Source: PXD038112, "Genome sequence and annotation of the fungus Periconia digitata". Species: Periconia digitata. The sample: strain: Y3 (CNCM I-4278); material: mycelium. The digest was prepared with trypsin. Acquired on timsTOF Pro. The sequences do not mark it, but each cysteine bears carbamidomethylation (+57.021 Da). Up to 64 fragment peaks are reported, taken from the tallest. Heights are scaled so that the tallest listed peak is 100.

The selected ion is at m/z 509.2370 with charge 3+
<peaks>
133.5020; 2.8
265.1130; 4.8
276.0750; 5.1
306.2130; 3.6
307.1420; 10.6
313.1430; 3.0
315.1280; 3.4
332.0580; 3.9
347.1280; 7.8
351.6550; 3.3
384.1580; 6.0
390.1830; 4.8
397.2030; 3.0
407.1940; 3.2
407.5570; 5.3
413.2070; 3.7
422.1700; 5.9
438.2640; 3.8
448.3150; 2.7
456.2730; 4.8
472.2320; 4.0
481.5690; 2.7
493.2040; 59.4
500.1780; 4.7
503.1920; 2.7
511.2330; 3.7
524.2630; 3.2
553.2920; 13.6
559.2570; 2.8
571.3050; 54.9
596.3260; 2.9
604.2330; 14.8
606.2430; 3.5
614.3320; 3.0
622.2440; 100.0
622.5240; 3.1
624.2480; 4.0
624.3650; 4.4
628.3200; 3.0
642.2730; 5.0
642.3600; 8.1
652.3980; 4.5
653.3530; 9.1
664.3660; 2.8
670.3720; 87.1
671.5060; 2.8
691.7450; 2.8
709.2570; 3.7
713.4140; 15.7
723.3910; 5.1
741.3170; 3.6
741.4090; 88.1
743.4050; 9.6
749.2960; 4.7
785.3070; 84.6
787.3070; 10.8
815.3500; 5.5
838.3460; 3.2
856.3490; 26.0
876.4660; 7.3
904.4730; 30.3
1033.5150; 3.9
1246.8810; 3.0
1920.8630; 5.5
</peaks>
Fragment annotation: 307.14 = y2 | 422.17 = y3 | 493.20 = y4 | 622.24 = y5 | 785.31 = y6 | 856.35 = y7 | 456.27 = b4 | 571.31 = b5 | 670.37 = b6 | 741.41 = b7 | 904.47 = b8 | 1033.52 = b9 | 604.23 = y5-H2O | 384.16 = y6-H2O^2 | 438.26 = b4-H2O | 553.29 = b5-H2O | 653.35 = b6-NH3 | 723.39 = b7-H2O | 713.41 = a7
Proposed peptide: KLVDDVAYEADCK (0.99)
PTMs: only the fixed ones; Elemental formula: C65H104N16O24S; Theoretical neutral mass: 1524.7130 Da; Precursor mass error: -15.6 ppm; Matched intensity: 77%; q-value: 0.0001; Source protein: Translationally-controlled tumor protein homolog (PDIGIT_LOCUS9633, A0A9W4XQ00); Residues: 60-72; Observed mass: 1524.689 Da; Order not shown by the fragments: K1-D4, C12-K13